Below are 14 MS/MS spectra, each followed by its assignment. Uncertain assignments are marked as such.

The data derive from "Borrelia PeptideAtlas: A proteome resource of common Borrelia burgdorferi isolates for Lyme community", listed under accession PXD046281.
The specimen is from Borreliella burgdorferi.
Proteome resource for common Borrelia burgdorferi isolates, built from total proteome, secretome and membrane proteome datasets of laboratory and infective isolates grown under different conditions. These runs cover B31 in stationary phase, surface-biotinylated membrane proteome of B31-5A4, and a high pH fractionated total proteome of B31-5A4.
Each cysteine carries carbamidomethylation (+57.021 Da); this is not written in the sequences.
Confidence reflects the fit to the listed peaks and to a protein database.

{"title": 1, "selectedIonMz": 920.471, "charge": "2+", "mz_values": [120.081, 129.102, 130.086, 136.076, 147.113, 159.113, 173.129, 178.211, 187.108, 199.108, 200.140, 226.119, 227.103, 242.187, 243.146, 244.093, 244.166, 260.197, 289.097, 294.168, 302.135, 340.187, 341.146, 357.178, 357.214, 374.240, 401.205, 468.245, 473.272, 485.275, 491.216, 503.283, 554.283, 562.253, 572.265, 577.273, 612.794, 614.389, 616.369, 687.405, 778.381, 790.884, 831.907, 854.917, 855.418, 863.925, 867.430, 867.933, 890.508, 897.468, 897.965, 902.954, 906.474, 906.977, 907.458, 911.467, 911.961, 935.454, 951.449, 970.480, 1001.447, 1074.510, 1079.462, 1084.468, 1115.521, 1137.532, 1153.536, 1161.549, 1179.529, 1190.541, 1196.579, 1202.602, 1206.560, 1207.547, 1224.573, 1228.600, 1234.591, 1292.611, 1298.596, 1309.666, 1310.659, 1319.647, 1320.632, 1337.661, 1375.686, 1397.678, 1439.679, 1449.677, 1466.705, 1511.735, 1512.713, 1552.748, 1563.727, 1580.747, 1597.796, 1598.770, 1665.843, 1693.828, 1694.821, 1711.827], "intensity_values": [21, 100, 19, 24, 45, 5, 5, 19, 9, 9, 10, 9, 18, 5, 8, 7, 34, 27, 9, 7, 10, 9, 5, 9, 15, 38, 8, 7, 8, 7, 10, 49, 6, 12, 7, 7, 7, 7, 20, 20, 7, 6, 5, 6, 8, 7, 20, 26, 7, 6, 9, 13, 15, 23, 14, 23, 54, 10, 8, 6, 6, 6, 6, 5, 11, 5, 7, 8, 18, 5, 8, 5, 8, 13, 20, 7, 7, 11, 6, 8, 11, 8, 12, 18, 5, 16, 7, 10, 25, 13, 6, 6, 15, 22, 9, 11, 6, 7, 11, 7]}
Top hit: unidentified
Neutral mass: 1838.927 Da

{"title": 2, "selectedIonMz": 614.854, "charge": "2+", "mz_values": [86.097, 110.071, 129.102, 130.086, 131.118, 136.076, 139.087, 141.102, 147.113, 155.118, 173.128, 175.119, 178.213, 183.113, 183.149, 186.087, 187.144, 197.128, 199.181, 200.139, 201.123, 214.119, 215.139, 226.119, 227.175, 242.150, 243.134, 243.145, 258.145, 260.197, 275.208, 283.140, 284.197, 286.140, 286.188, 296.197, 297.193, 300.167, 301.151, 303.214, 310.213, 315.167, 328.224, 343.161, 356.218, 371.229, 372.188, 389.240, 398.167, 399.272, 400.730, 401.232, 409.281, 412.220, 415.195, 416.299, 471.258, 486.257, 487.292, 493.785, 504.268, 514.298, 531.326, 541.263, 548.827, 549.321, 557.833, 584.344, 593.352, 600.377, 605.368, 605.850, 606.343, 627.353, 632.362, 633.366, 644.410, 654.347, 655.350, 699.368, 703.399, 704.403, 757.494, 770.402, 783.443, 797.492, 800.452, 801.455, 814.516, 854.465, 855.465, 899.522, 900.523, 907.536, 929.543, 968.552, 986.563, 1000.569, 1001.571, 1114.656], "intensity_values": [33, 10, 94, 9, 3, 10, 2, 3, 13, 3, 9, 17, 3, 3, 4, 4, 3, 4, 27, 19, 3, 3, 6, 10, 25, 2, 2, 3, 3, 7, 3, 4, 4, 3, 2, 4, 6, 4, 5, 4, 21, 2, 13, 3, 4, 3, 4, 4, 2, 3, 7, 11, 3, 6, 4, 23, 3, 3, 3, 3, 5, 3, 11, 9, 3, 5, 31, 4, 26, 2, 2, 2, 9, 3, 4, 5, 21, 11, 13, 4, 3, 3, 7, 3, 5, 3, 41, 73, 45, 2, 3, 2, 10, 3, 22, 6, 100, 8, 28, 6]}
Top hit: [Acetyl]-AKGDGLIDIKR as its M+1 isotope
ID confidence: 0.90
PTMs: acetylation on the N-terminus
Calculated monoisotopic mass: 1226.6983 Da
Neutral mass: 1227.693 Da (M+1 peak)
Fragment ions: 986.563 (y(9)), 814.516 (y(7)), 86.097 (Imm-L/I), 557.833 (y(10)(2+)), 416.299 (y(3)), 929.543 (y(8)), 644.410 (y(5)), 175.119 (y(1)), 531.326 (y(4)), 606.343 (precursor-17(2+) isotope), 757.494 (y(6)), 1114.656 (y(10)), 968.552 (y(9)-18), 549.321 (y(10)-17(2+)), 301.151 (internal KGD), 303.214 (y(2)), 284.197 (internal GLI), 514.298 (y(4)-17), 493.785 (y(9)(2+)), 548.827 (y(10)-18(2+)), 343.161 (internal GDGL), 797.492 (y(7)-17), 399.272 (y(3)-17), 286.140 (internal DGL), 605.850 (precursor-17(2+)), 242.150 (b(2)), 286.188 (y(2)-17)

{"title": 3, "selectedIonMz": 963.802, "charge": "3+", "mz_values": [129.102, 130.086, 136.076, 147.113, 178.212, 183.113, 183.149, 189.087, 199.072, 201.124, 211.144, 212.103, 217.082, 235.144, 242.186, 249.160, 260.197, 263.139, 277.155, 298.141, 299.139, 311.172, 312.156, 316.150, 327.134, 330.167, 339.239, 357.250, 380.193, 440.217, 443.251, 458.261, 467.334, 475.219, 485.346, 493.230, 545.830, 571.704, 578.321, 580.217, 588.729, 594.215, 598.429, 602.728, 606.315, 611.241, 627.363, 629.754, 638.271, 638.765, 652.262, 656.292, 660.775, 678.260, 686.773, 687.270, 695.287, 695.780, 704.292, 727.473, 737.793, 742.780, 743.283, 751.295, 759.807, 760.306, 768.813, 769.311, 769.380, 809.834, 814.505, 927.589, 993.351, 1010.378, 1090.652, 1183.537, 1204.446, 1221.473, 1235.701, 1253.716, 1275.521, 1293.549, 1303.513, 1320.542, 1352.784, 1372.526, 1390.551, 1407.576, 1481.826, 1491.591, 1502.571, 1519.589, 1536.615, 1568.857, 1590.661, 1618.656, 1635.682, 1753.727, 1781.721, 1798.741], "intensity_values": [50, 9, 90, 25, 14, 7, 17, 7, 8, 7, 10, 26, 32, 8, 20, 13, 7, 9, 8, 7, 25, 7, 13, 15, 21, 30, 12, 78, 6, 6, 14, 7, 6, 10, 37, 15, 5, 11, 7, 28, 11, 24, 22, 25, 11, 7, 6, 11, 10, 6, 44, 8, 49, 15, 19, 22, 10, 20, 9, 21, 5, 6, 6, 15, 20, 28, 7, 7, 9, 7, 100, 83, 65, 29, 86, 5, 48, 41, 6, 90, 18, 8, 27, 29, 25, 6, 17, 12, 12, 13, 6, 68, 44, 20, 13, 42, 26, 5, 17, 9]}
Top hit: [Acetyl]-DKWT[Phospho]GWNPNVSEVYYLSELKPIK as its M+1 isotope
ID confidence: 0.99
PTMs: acetylation on the N-terminus and phosphorylation on T4
Calculated monoisotopic mass: 2887.3834 Da
Neutral mass: 2888.384 Da (M+1 peak)
Fragment ions: 814.505 (y(7)), 136.076 (Imm-Y), 1253.716 (y(10)), 1090.652 (y(9)), 927.589 (y(8)), 357.250 (y(3)), 1519.589 (b(12)-17), 993.351 (b(7)-17), 129.102 (y(1)-18), 660.775 (b(10)(2+)), 1204.446 (b(9)-17), 1536.615 (b(12)), 652.262 (b(10)-17(2+)), 1618.656 (b(13)-17), 1221.473 (b(9)), 485.346 (y(4)), 217.082 (internal SE), 330.167 (internal LSE), 1010.378 (b(7)), 1320.542 (b(10)), 760.306 (b(12)-17(2+)), 1303.513 (b(10)-17), 212.103 (internal NP), 1635.682 (b(13)), 1352.784 (y(11)), 602.728 (b(9)-17(2+)), 147.113 (y(1)), 299.139 (internal YY-28), 598.429 (y(5)), 727.473 (y(6)), 327.134 (internal YY), 1568.857 (y(13)), 242.186 (y(2)-18), 695.780 (b(11)-17(2+)), 759.807 (b(12)-18(2+)), 183.149 (internal PI-28), 1390.551 (b(11)-17), 1781.721 (b(14)-17), 316.150 (internal VSE), 493.230 (internal YLSE), 443.251 (internal LSEL), 249.160 (internal YL-28), 312.156 (internal LSE-18), 1481.826 (y(12)), 1407.576 (b(11)), 339.239 (y(3)-18), 695.287 (b(11)-18(2+)), 211.144 (internal PI), 704.292 (b(11)(2+)), 263.139 (internal VY), 1798.741 (b(14)), 130.086 (y(1)-17), 277.155 (internal YL), 199.072 (internal SE-18), 235.144 (internal VY-28), 769.311 (b(12)(2+) isotope), 298.141 (internal VSE-18), 809.834 (b(13)-17(2+)), 768.813 (b(12)(2+)), 201.124 (internal LS), 311.172 (internal PNV), 458.261 (internal SELK), 183.113 (internal LS-18), 189.087 (internal SE-28), 611.241 (b(9)(2+)), 260.197 (y(2)), 467.334 (y(4)-18), 627.363 (y(10)(2+)), 440.217 (internal YYL), 1235.701 (y(10)-18), 545.830 (y(9)(2+))

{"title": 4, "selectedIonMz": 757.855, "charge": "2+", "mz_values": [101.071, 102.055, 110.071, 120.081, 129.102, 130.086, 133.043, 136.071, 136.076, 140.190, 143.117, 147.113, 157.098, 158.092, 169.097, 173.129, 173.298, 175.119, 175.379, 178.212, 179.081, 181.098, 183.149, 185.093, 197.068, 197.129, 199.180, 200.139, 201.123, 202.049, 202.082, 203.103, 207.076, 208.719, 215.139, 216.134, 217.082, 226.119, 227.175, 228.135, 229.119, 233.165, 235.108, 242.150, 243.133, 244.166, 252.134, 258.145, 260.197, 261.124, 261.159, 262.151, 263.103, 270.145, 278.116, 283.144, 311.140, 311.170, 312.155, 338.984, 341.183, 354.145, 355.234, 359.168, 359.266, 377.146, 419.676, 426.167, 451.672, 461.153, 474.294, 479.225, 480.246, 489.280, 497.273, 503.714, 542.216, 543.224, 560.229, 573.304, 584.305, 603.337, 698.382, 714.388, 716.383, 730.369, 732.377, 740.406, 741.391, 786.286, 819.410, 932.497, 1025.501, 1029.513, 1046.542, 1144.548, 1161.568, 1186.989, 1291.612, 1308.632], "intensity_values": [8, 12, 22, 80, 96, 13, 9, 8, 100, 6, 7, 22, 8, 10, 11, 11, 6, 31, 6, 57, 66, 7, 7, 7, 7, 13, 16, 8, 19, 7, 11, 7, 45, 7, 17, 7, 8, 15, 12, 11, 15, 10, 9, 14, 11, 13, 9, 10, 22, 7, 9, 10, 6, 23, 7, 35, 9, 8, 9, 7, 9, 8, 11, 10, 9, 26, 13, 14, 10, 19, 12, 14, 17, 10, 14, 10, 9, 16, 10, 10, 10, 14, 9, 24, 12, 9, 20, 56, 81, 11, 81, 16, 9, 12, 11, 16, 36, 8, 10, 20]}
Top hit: [Acetyl]-YFDNLSEEDVLK as its M+1 isotope
ID confidence: 0.90
PTMs: acetylation on the N-terminus
Calculated monoisotopic mass: 1512.6984 Da
Neutral mass: 1513.695 Da (M+1 peak)
Fragment ions: 136.076 (Imm-Y), 129.102 (y(1)-18), 819.410 (y(7)), 120.081 (Imm-F), 1161.568 (y(10)), 377.146 (internal FDN), 147.113 (y(1)), 260.197 (y(2)), 732.377 (y(6)), 1308.632 (y(11)), 461.153 (internal SEED), 932.497 (y(8)), 1144.548 (y(10)-17), 603.337 (y(5)), 130.086 (y(1)-17), 1029.513 (y(9)-17), 474.294 (y(4)), 102.055 (Imm-E), 1046.542 (y(9)), 1291.612 (y(11)-17), 359.266 (y(3))

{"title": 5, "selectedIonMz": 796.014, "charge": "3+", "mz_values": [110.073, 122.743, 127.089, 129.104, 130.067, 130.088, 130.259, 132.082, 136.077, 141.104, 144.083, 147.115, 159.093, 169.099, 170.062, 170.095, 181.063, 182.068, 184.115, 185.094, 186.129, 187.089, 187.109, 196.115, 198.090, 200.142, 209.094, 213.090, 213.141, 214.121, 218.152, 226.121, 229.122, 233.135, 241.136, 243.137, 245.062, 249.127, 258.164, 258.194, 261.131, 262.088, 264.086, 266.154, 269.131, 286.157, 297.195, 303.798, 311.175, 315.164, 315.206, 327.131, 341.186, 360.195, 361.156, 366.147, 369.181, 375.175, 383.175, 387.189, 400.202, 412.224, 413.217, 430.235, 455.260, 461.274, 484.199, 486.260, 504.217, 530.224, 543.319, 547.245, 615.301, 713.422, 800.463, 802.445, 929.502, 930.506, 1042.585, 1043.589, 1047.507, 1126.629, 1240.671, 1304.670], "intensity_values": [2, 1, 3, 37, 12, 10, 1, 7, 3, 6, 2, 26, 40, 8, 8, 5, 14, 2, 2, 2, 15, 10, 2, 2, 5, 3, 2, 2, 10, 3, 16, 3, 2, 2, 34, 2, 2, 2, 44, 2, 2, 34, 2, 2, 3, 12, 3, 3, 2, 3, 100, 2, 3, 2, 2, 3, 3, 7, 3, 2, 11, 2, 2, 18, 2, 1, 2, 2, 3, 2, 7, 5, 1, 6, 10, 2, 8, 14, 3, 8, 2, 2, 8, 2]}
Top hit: none found
Neutral mass: 2385.020 Da

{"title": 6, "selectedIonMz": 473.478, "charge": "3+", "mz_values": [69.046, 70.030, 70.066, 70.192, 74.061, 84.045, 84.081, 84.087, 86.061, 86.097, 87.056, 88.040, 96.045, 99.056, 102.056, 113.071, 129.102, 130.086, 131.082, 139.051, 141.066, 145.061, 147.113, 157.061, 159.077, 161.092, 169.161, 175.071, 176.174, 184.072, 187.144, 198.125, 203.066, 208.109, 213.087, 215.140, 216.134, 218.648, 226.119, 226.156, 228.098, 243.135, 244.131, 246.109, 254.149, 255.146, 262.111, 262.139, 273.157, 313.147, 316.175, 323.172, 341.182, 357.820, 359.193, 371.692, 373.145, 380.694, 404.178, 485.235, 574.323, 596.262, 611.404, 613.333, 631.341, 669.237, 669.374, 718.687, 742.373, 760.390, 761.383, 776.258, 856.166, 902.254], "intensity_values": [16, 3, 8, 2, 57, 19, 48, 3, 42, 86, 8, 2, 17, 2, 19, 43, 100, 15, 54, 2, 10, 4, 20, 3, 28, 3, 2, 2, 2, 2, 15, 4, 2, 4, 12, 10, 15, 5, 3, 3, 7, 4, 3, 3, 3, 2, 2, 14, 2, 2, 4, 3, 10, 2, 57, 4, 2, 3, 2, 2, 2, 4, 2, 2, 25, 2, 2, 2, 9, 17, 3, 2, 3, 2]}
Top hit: unassigned
Neutral mass: 1417.412 Da

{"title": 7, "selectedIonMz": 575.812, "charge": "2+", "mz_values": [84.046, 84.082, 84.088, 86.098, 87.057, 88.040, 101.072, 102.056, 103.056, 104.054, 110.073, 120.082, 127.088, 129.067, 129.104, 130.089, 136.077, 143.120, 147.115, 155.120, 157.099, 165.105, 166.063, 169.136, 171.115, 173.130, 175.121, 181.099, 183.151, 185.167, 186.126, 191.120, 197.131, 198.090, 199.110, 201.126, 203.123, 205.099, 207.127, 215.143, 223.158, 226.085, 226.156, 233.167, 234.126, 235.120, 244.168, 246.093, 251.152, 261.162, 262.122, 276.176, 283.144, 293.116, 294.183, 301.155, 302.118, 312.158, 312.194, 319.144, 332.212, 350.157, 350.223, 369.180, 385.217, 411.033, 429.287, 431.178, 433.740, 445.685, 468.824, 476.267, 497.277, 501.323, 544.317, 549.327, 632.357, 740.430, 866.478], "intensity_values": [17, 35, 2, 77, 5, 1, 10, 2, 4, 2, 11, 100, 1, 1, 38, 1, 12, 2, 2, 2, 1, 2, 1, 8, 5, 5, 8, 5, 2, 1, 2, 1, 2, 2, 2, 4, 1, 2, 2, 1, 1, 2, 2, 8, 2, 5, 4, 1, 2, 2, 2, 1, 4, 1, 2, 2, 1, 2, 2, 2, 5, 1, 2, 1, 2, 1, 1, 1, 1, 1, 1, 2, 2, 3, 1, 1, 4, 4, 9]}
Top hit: no confident match
Neutral mass: 1149.609 Da

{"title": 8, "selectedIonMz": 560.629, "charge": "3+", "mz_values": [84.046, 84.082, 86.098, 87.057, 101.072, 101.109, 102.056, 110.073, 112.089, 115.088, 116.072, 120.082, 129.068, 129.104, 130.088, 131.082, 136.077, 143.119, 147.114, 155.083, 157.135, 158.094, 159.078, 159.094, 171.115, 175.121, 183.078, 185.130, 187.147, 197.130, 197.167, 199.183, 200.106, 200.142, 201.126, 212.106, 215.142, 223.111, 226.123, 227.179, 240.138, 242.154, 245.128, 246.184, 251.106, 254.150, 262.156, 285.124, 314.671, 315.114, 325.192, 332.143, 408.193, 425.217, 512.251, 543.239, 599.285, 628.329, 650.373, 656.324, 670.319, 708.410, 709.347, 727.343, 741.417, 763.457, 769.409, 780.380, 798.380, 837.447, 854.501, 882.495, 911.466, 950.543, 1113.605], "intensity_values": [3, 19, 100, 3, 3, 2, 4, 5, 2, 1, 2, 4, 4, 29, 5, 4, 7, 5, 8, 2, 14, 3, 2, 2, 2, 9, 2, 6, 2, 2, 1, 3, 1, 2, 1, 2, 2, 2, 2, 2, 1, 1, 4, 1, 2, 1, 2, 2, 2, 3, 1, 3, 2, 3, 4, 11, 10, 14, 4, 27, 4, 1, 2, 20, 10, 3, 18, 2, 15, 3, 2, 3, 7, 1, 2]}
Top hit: no peptide assigned
Neutral mass: 1678.865 Da

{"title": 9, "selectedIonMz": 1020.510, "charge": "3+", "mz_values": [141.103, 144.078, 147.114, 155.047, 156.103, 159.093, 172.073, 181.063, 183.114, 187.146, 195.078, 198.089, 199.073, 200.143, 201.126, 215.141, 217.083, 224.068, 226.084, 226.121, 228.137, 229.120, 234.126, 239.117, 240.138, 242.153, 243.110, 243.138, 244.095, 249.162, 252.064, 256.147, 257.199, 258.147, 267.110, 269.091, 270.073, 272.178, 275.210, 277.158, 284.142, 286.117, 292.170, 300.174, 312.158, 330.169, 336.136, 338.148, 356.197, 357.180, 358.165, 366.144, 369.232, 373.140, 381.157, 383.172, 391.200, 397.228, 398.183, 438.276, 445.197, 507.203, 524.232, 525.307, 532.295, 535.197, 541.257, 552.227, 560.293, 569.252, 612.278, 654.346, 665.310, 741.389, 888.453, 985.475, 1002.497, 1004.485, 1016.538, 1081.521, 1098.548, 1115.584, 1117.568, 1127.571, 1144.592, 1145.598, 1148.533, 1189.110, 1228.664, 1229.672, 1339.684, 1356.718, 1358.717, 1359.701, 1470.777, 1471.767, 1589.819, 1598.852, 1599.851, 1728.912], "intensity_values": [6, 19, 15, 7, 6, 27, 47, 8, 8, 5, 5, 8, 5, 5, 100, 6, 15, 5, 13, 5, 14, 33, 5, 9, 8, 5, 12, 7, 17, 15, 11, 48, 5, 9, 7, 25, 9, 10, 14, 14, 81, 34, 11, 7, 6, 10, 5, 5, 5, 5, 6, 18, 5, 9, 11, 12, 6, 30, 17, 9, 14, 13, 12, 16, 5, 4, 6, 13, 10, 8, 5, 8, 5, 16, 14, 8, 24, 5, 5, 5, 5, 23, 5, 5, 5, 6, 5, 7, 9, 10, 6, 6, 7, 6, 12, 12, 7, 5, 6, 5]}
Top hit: unidentified
Neutral mass: 3058.508 Da

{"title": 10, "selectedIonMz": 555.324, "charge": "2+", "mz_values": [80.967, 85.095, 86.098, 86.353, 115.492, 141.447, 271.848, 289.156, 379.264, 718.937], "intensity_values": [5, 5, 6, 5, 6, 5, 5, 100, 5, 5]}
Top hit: no confident match
Neutral mass: 1108.633 Da

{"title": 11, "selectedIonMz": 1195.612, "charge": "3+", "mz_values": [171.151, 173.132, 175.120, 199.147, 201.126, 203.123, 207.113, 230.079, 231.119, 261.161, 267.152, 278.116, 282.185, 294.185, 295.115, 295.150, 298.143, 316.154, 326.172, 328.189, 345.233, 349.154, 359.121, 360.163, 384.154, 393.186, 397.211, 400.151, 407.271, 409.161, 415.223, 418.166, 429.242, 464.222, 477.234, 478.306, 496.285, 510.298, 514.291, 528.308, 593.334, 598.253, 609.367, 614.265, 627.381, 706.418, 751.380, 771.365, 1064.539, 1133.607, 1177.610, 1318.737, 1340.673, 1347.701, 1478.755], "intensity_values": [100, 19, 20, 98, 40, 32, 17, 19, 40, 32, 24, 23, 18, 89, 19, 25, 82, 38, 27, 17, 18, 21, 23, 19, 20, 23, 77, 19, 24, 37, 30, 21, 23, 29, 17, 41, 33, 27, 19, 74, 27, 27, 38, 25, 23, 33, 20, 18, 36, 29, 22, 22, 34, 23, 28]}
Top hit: no confident match
Neutral mass: 3583.814 Da

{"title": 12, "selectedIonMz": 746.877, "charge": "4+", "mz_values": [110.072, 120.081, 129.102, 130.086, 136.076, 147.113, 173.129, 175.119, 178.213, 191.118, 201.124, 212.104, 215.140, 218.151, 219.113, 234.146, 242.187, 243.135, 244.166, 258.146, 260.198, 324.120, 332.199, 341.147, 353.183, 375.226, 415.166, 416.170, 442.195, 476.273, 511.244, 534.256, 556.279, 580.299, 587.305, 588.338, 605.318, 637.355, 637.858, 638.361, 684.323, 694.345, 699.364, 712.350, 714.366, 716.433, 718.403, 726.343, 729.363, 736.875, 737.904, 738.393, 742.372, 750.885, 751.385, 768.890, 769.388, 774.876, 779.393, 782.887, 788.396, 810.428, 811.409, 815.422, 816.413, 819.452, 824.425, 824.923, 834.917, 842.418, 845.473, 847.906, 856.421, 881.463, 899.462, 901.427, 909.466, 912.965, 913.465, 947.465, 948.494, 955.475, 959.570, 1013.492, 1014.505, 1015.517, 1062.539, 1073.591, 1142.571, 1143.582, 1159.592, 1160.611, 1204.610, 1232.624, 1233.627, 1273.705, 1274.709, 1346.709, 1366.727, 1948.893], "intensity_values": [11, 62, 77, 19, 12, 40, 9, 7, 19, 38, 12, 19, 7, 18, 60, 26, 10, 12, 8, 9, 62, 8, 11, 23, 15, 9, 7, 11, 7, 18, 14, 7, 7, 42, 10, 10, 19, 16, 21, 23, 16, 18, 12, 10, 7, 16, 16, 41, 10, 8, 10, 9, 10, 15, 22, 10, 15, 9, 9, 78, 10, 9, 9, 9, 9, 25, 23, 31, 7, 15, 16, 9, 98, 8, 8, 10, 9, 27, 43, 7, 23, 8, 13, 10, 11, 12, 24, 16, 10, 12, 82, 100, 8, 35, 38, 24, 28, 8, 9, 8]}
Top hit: no confident match
Neutral mass: 2983.479 Da

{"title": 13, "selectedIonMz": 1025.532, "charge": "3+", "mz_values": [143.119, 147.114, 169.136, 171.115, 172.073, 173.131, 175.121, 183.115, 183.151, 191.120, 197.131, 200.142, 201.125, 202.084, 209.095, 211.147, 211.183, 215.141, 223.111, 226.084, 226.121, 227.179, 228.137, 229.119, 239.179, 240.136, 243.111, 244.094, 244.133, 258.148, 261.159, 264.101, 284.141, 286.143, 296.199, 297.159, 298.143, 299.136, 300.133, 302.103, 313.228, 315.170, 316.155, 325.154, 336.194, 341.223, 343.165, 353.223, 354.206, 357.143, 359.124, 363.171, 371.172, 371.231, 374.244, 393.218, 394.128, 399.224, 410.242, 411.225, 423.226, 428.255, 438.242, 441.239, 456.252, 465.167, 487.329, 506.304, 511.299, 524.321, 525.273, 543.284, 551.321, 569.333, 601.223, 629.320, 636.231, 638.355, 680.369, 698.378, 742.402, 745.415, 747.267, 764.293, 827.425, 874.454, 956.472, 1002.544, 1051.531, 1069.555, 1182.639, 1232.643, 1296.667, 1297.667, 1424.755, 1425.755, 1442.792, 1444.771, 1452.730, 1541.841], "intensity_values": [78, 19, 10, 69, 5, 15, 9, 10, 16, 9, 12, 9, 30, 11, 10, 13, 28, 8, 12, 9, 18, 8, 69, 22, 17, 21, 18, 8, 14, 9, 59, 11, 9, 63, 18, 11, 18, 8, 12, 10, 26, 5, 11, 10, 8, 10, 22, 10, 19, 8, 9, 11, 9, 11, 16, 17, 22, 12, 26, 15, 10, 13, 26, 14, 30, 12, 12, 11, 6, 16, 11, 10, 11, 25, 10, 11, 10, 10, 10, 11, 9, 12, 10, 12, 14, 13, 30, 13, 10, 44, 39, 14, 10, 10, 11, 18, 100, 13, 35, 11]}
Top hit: GLGLDLSIYDDAGNQVPLTEKEEELINK as its M+1 isotope
ID confidence: 0.45
Next best: GLGLDLSIYDDAGN[Deamidated]QVPLTEKEEELINK (prob. 0.35); GLGLDLSIYDDAGNQ[Deamidated]VPLTEKEEELINK (prob. 0.10)
Neutral mass: 3073.574 Da (M+1 peak)
Fragment ions under the best match: 1442.792 (y(12)), 143.119 (a(2)), 171.115 (b(2)), 228.137 (b(3)), 286.143 (internal GLD), 261.159 (y(2)), 456.252 (b(5)), 313.228 (a(4)), 438.242 (b(5)-18), 569.333 (b(6)), 394.128 (internal YDD), 147.114 (y(1)), 298.143 (internal DLS-18), 243.111 (internal AGN), 1425.755 (y(12)-17), 374.244 (y(3)), 244.133 (y(2)-17), 1232.643 (y(10)), 441.239 (internal PLTE), 428.255 (a(5)), 1002.544 (y(8)), 874.454 (y(7)), 745.415 (y(6)), 465.167 (internal YDDA), 487.329 (y(4)), 399.224 (internal LGLD), 300.133 (internal GNQ), 1541.841 (y(13)), 698.378 (internal PLTEKE), 316.155 (internal DLS), 551.321 (b(6)-18), 302.103 (internal DDA), 341.223 (b(4)), 638.355 (b(7)-18), 359.124 (internal DDAG), 371.172 (internal AGNQ), 200.142 (a(3)), 244.094 (internal DAG)

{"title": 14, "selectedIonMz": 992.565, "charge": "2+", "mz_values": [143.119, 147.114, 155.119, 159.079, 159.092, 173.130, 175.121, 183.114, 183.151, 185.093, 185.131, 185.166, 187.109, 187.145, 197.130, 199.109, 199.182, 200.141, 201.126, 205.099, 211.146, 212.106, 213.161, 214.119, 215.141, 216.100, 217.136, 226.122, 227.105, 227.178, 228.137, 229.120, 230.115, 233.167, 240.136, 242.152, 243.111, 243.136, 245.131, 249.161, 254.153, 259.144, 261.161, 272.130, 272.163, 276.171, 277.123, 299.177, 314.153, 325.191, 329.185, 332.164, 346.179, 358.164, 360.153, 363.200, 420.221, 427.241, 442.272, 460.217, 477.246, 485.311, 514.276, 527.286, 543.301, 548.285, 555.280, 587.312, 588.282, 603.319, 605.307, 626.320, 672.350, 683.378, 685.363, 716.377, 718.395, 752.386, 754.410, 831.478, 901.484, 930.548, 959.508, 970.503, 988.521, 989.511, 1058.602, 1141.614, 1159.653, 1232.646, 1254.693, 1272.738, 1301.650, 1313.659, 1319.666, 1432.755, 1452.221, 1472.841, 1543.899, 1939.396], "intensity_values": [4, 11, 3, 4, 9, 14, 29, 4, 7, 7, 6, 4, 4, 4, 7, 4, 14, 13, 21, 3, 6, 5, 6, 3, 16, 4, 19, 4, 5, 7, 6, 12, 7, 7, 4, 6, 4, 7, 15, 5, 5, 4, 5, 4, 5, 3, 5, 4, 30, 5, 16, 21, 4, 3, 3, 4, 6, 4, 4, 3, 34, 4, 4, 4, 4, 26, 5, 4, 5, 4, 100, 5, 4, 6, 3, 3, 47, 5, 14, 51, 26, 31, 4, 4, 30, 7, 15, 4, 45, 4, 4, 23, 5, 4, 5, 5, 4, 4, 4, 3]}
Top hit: unidentified
Neutral mass: 1983.115 Da